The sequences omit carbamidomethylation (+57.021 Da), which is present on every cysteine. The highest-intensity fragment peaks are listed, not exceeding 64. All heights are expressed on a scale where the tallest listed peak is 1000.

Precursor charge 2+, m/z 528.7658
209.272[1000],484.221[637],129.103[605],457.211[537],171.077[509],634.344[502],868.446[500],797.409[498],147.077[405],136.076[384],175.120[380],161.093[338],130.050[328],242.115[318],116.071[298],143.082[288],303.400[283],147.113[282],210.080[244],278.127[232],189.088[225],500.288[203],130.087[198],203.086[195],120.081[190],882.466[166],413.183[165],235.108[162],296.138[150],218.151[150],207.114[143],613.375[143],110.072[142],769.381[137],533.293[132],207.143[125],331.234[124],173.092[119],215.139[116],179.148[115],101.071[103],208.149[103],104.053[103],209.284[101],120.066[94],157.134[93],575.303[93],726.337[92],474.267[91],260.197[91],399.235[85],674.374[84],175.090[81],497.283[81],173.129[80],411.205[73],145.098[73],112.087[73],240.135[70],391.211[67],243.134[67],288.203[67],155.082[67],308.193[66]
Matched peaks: 147.113: y1, 218.151: y2, 331.234: y3, 533.293: y5, 634.344: y6, 797.409: y7, 868.446: y8, 189.088: b2, 129.103: y1-H2O, 130.087: y1-NH3, 171.077: b2-H2O, 242.115: b3-H2O, 161.093: a2, 136.076: immonium Y
ID: STAYTSDLAK [0.99]
Modifications: none; Protein match: Probable 2-oxoadipate dehydrogenase complex component E1 homolog (Oadh, Q9VA02)

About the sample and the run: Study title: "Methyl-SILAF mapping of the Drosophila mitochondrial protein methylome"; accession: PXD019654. The sample derives from Drosophila melanogaster. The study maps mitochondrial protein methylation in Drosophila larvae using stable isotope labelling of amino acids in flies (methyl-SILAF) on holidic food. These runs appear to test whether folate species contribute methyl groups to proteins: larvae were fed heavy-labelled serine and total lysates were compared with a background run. Peptides were produced with trypsin as the protease. Fragmentation was done with HCD.